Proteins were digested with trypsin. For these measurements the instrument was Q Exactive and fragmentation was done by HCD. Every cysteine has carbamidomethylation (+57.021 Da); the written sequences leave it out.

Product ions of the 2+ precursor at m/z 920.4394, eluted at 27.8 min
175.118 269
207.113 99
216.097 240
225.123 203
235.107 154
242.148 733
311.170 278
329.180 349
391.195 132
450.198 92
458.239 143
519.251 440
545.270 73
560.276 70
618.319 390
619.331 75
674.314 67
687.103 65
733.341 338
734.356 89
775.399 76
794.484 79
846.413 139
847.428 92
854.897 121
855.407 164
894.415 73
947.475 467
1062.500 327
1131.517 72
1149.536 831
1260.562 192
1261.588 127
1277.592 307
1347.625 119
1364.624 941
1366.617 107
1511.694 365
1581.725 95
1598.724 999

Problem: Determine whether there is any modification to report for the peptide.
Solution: No, none to report.

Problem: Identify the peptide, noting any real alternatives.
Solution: IQSFSQSDTLDVQTDR, 0.99

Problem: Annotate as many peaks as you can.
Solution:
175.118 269 y1+
207.113 99 internal SF-CO
216.097 240 internal QS
225.123 203 b2-NH3+
235.107 154 internal SF
242.148 733 b2+
311.170 278 b3-H2O+
329.180 349 b3+
391.195 132 y3+
450.198 92 internal QSFS
458.239 143 b4-H2O+
519.251 440 y4+
545.270 73 b5-H2O+
560.276 70 n/a
618.319 390 y5+
619.331 75 n/a
674.314 67 b6-NH3+
687.103 65 n/a
733.341 338 y6+
734.356 89 n/a
775.399 76 n/a
794.484 79 n/a
846.413 139 n/a
847.428 92 n/a
854.897 121 y15-H2O++
855.407 164 n/a
894.415 73 n/a
947.475 467 y8+
1062.500 327 y9+
1131.517 72 y10-H2O+
1149.536 831 y10+
1260.562 192 y11-NH3+
1261.588 127 n/a
1277.592 307 y11+
1347.625 119 n/a
1364.624 941 y12+
1366.617 107 n/a
1511.694 365 y13+
1581.725 95 n/a
1598.724 999 y14+